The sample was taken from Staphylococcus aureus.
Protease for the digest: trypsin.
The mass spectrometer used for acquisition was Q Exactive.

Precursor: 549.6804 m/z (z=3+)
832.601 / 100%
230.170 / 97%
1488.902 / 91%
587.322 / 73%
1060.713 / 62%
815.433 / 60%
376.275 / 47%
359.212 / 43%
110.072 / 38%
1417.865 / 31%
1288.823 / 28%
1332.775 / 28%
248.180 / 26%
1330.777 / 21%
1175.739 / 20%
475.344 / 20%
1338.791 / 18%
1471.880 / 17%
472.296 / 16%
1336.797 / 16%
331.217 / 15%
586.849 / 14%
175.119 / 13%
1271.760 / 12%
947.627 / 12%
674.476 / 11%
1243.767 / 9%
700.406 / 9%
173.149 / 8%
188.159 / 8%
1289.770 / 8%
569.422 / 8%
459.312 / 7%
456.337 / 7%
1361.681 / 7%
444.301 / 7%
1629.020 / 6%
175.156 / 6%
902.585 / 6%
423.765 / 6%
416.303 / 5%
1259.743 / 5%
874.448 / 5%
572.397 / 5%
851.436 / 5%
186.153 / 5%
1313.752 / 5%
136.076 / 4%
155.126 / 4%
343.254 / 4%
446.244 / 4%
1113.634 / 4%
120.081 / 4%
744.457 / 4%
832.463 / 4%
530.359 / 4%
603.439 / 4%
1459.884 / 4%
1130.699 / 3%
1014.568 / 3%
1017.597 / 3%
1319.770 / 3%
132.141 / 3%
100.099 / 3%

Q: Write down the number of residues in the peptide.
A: Residue count: 8.

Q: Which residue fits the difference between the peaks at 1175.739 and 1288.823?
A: With a residue mass of 113.084, leucine or isoleucine (L/I) matches the gap of 113.084.

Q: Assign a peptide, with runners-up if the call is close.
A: [TMT6plex]-EIDIDK[TMT6plex]VK[TMT6plex]
Chance of being right: 99%

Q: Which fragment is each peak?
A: 832.601 (y3) | 230.170 (intact tag) | 587.322 (b3) | 1060.713 (y5) | 815.433 (b5) | 376.275 (y1) | 359.212 (b1) | 1288.823 (y7) | 1175.739 (y6) | 475.344 (y2) | 472.296 (b2) | 331.217 (a1) | 586.849 (b6(2+)) | 1271.760 (b7) | 947.627 (y4) | 1243.767 (a7) | 700.406 (b4) | 444.301 (a2)

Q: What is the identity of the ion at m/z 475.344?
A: You are looking at y2 at m/z 475.344, which corresponds to the last 2 residues (VK), charge 1+.

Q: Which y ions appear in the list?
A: y1, y2, y3, y4, y5, y6 and y7.

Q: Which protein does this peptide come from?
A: Octanoyltransferase LipM (lipM, A0AA40JML4), residues 59 to 66 (other genes whose proteins hold it: 3).

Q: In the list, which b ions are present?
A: b1, b2, b3, b4, b5, b6 and b7.